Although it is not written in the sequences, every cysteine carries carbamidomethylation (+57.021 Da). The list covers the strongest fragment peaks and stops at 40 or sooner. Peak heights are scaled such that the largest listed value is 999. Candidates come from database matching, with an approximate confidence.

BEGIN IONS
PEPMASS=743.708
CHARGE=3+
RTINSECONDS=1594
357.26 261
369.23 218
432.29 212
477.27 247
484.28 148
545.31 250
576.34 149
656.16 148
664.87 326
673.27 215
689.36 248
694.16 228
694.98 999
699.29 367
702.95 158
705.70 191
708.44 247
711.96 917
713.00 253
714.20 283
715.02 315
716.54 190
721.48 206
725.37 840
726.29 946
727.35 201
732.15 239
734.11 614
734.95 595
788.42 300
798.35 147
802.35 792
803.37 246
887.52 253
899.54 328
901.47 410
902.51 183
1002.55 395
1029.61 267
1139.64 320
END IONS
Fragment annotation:
m/z 432.29: y3
m/z 545.31: y4
m/z 673.27: y5
m/z 802.35: y6
m/z 901.47: y7
m/z 1029.61: y8
m/z 664.87: b13++
m/z 714.20: b14++
m/z 899.54: b17++
m/z 798.35: a8
m/z 803.37: y6 iso1
m/z 902.51: y7 iso1
Peptide call: LKEAQANAESSAQVEQLQER
Confidence: good, 90%
Modifications: none | Chemical formula: C91H153N29O36 | Bonds covered: 6 of 19 | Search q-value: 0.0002 | Observed mass: 2228.102 Da

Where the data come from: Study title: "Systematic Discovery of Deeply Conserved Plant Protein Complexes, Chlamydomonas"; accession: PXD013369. The sample material stems from Chlamydomonas reinhardtii. Sample details: run type: fraction series; material: whole cells; fraction: 50. The enzyme used for digestion was trypsin. Peptide fragmentation: CID. Fragment masses are of low resolution, good to about 0.5 m/z.